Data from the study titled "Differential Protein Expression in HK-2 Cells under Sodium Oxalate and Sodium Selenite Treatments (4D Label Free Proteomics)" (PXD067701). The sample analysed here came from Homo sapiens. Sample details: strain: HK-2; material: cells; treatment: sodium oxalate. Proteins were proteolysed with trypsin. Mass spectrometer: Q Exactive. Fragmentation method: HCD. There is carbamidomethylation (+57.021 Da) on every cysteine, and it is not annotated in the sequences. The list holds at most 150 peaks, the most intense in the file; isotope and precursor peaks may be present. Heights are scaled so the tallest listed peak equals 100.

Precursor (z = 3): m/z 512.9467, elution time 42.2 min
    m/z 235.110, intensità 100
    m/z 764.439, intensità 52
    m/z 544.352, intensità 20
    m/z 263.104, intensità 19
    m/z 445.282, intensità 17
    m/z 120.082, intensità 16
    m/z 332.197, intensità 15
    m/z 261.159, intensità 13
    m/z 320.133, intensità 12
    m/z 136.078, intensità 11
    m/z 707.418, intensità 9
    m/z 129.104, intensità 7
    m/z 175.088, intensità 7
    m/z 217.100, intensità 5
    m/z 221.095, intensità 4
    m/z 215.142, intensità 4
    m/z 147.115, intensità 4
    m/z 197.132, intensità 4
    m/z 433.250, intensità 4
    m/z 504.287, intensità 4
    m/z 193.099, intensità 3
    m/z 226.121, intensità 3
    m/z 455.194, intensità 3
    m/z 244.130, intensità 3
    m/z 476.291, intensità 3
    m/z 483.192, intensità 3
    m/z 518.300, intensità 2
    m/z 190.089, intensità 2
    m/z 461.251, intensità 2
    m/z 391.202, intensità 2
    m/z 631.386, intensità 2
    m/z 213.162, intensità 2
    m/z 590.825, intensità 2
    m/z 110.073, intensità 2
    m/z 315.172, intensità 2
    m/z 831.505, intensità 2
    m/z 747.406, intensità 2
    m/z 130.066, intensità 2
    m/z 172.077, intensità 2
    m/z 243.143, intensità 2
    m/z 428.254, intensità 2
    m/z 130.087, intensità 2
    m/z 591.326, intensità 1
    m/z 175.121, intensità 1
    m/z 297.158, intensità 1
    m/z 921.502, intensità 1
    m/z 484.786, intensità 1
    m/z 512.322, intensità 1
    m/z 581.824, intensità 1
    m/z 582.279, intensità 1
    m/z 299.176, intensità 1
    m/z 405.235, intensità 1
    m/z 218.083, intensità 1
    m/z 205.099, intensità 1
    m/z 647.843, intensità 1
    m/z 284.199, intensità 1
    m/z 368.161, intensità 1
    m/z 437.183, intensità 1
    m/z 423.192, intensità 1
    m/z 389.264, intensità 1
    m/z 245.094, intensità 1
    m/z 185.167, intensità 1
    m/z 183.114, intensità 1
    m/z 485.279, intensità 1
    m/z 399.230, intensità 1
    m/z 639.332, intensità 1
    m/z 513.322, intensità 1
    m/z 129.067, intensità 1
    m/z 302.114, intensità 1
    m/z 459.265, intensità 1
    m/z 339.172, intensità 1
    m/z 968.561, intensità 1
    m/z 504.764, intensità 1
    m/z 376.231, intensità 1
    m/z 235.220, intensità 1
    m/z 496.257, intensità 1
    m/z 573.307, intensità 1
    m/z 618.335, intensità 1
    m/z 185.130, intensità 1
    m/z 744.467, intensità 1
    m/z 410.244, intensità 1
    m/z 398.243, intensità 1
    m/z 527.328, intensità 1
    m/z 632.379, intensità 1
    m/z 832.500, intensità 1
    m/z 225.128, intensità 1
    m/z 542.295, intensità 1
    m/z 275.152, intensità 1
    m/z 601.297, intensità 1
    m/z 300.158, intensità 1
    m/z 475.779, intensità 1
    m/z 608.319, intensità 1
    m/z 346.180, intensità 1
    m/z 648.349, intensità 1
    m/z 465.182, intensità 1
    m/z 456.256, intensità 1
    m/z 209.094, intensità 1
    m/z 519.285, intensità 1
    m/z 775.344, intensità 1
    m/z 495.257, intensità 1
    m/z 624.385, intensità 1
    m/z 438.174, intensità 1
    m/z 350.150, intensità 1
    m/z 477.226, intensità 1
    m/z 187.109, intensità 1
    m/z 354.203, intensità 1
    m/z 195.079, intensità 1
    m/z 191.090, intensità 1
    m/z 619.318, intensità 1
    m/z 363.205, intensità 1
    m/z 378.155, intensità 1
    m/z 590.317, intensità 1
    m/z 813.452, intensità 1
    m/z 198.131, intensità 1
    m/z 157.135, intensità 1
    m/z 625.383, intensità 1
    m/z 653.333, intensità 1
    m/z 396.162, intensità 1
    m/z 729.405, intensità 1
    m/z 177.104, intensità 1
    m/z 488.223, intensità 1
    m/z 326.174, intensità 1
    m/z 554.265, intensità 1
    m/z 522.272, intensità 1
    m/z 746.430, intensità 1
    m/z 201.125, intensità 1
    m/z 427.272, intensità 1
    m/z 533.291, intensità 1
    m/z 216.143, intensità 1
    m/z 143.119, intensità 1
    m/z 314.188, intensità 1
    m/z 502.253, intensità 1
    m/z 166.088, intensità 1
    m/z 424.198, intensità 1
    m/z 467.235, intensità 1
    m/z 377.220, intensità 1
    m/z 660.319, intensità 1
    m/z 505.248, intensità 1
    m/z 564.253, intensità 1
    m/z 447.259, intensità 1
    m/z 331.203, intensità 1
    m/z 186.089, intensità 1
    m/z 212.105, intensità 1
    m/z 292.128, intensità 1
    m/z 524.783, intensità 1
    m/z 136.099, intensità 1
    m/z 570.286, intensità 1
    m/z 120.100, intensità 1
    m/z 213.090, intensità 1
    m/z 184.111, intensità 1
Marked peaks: 110.073 immonium H, 175.121 y1, 215.142 a2, 216.143 a2 isotope, 225.128 b2-H2O, 339.172 b3-H2O, 475.779 y8-H2O 2+, 484.786 y8 2+, 518.300 y4, 533.291 y9-H2O 2+, 542.295 y9 2+, 581.824 y10-H2O 2+, 590.825 y10 2+, 591.326 y10 2+ isotope, 631.386 y5, 639.332 y11-NH3 2+, 647.843 y11 2+, 648.349 y11 2+ isotope, 744.467 y6, 775.344 b7-H2O, 831.505 y7, 968.561 y8
First choice: EINPDHSIIETLR [high]
Modifications: none; Monoisotopic mass: 1535.7944 Da; Precursor error: +15.5 ppm; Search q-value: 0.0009; Species: Homo sapiens; Residues whose order the peaks leave open: E1-I2, E10-L12